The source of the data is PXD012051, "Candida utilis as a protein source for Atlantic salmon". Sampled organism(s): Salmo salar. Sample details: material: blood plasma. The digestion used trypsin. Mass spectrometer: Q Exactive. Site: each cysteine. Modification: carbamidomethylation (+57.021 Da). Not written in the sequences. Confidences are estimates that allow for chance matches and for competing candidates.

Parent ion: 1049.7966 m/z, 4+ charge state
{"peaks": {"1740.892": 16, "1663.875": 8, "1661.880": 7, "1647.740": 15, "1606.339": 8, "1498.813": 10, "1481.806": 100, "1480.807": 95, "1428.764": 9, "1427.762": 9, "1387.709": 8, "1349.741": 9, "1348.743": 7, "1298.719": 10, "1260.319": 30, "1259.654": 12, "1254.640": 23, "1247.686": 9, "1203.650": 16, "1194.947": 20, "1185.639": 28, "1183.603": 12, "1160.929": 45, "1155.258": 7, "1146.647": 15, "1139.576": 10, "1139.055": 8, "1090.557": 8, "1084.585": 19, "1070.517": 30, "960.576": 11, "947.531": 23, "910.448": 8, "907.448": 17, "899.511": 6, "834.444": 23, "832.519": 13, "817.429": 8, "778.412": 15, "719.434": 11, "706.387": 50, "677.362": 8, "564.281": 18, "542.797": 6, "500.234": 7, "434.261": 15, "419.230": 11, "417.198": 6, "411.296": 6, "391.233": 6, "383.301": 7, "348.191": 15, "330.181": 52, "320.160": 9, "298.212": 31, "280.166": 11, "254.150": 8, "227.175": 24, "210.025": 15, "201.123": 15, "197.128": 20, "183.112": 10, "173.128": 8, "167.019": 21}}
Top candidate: VTFAPVTPGDTPQRPLQLPMTTNAYAEITHLQPGTLYR at M+1 - 0.35 / VTFAPVTPGDTPQ(deam)RPLQLPMTTNAYAEITHLQPGTLYR - 0.20 / VTFAPVTPGDTPQRPLQLPMTTN(deam)AYAEITHLQPGTLYR - 0.15 / VTFAPVTPGDTPQRPLQ(deam)LPMTTNAYAEITHLQPGTLYR - 0.10
Measured neutral mass: 4195.157 Da (M+1 peak)
Explained peaks (best match):
- 706.387: y6
- 834.444: y7
- 947.531: y8
- 1084.585: y9
- 542.797: y9^2+
- 1185.639: y10
- 1298.719: y11
- 1427.762: y12
- 1498.813: y13
- 1661.880: y14
- 1090.557: y19^2+
- 1139.055: y20^2+
- 1259.654: y22^2+
- 201.123: b2
- 348.191: b3
- 419.230: b4
- 1183.603: b12
- 817.429: y7-17
- 1480.807: y13-18
- 183.112: b2-18
- 330.181: b3-18
- 173.128: a2
- 391.233: a4
- 320.160: int(TFA)
- 1428.764: y12 isotope
- 1481.806: y13-18 isotope